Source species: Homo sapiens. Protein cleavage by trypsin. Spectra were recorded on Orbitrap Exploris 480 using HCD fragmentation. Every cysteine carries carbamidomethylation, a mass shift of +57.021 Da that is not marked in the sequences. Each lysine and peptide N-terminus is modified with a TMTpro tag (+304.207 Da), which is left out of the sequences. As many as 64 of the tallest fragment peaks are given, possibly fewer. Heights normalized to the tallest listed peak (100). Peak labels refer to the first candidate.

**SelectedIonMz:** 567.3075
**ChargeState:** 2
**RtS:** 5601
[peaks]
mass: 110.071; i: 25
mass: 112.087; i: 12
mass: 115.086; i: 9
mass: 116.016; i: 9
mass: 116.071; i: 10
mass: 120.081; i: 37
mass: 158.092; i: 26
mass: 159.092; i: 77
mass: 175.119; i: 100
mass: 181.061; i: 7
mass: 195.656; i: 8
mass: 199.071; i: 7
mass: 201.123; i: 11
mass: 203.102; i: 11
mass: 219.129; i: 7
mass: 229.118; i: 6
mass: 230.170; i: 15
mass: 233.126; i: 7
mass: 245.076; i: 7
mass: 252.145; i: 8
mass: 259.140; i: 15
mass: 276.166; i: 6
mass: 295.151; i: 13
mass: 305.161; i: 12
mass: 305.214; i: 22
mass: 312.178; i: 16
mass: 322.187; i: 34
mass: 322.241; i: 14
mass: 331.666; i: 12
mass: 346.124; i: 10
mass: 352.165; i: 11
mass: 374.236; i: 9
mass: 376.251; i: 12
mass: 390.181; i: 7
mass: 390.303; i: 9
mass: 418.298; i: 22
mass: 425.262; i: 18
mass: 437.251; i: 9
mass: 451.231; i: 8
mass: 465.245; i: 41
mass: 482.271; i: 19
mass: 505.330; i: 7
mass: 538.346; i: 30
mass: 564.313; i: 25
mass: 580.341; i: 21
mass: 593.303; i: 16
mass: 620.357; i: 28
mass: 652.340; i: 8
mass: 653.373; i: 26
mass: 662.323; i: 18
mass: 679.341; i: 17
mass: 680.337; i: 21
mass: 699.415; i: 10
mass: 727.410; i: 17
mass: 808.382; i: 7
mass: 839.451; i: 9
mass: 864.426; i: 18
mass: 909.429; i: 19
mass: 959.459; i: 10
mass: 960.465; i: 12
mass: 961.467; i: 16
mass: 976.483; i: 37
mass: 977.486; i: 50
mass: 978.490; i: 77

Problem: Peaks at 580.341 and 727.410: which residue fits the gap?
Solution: The two peaks differ by 147.069; this matches phenylalanine (F), residue mass 147.068.

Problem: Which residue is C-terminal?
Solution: Residue: arginine (R).

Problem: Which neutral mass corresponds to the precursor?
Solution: Multiplying (m/z − 1.00728) by 2 gives a neutral mass of 1132.600 Da.

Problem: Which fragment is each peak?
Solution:
175.119: y1
120.081: F immonium
158.092: y1-NH3
305.214: tag ion
580.341: b3
727.410: b4
259.140: y2-NH3
112.087: R-NH3 immonium
376.251: b1
699.415: a4
390.181: y3-NH3
276.166: y2

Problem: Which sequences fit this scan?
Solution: AFGFMTR 0.99
Likely interfering peptide: CQSLTEDLEFR [z=3] - y2 322.187, y3 451.231, y4 564.313, b2 593.303, y5 679.341, b3 680.337, y6 808.382, y7 909.429